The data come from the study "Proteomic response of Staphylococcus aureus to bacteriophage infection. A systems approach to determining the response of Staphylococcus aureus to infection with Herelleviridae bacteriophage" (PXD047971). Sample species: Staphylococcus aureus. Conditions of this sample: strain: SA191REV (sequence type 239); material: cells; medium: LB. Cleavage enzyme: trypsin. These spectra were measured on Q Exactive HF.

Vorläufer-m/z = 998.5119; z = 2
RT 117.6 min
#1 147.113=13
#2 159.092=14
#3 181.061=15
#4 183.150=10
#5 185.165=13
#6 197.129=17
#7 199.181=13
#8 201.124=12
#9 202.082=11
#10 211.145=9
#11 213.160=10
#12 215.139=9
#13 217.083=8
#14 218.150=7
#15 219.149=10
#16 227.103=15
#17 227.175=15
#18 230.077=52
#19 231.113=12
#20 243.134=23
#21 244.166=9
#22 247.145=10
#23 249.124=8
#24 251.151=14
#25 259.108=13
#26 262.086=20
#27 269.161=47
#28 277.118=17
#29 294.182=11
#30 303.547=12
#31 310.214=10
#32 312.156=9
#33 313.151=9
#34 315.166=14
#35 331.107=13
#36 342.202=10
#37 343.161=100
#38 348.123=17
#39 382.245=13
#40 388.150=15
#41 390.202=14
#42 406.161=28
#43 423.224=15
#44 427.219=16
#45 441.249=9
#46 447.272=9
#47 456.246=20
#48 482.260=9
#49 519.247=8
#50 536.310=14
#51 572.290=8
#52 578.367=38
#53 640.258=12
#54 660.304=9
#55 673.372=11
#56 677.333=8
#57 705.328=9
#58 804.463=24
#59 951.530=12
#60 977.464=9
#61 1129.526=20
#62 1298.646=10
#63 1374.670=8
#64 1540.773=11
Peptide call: NDIILESMEFPEPVIHL (99%)
Modifications: none
Precursor error: +3.5 ppm
Intensity explained: 46%
Bonds covered: 9 of 16
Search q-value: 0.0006
Order taken from the database: N1-D2, L5-E6, S7-E9, P11-E12, P13-V14, H16-L17
Labelled peaks:
#1 147.113=13 unassigned
#2 159.092=14 unassigned
#3 181.061=15 unassigned
#4 183.150=10 unassigned
#5 185.165=13 unassigned
#6 197.129=17 unassigned
#7 199.181=13 unassigned
#8 201.124=12 unassigned
#9 202.082=11 a2
#10 211.145=9 unassigned
#11 213.160=10 unassigned
#12 215.139=9 unassigned
#13 217.083=8 unassigned
#14 218.150=7 unassigned
#15 219.149=10 unassigned
#16 227.103=15 unassigned
#17 227.175=15 unassigned
#18 230.077=52 b2
#19 231.113=12 unassigned
#20 243.134=23 unassigned
#21 244.166=9 unassigned
#22 247.145=10 unassigned
#23 249.124=8 unassigned
#24 251.151=14 y2-H2O
#25 259.108=13 unassigned
#26 262.086=20 unassigned
#27 269.161=47 y2
#28 277.118=17 unassigned
#29 294.182=11 unassigned
#30 303.547=12 unassigned
#31 310.214=10 internal PVI
#32 312.156=9 unassigned
#33 313.151=9 unassigned
#34 315.166=14 a3
#35 331.107=13 unassigned
#36 342.202=10 internal DII
#37 343.161=100 b3
#38 348.123=17 internal ESM
#39 382.245=13 y3
#40 388.150=15 unassigned
#41 390.202=14 unassigned
#42 406.161=28 unassigned
#43 423.224=15 internal PEPV
#44 427.219=16 unassigned
#45 441.249=9 unassigned
#46 447.272=9 internal PVIH
#47 456.246=20 b4
#48 482.260=9 unassigned
#49 519.247=8 unassigned
#50 536.310=14 internal PEPVI
#51 572.290=8 unassigned
#52 578.367=38 y5
#53 640.258=12 unassigned
#54 660.304=9 unassigned
#55 673.372=11 internal PEPVIH
#56 677.333=8 unassigned
#57 705.328=9 unassigned
#58 804.463=24 y7
#59 951.530=12 y8
#60 977.464=9 unassigned
#61 1129.526=20 unassigned
#62 1298.646=10 y11
#63 1374.670=8 unassigned
#64 1540.773=11 y13